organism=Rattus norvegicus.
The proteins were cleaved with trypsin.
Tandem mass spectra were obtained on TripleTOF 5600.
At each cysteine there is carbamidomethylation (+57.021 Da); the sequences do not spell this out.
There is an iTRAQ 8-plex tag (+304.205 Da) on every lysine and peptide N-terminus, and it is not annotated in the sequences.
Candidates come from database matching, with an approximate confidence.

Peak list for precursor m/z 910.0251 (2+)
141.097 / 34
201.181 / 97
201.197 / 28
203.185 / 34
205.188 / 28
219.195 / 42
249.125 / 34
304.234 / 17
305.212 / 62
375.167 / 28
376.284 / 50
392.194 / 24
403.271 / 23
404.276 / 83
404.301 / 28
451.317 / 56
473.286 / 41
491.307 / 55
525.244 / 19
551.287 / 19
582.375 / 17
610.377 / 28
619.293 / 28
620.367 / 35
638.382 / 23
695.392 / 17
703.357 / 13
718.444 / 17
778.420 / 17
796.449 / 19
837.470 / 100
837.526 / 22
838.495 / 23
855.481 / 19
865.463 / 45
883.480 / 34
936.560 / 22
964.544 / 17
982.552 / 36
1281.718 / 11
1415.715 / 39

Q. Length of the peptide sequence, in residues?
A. 12 residues long.

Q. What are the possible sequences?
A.
1. VSFTGSVPTGMK	near certain, 99%

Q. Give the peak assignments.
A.
ion	m/z
y1+ +K	451.317
y5+	837.470
y6+ +V	936.560
b1+ +V	404.276
b2+ +S	491.307
b3+ +F	638.382
b5+ +TG	796.449
b6+ +S	883.480
b7+ +V	982.552
b3-H2O+	620.367
b6-H2O+	865.463
b7-H2O+	964.544
a1+	376.284
a3+	610.377
a6+	855.481
int. FT	249.125
tag ion	305.212

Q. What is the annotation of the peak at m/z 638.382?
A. The ion at m/z 638.382 is b3+, corresponding to the first 3 residues (VSF), charge 1+.

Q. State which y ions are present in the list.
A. y1, y5 and y6.

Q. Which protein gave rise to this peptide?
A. 4-trimethylaminobutyraldehyde dehydrogenase (Aldh9a1, Q9JLJ3), residues 228 to 239.

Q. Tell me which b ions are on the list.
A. b1, b2, b3, b5, b6 and b7.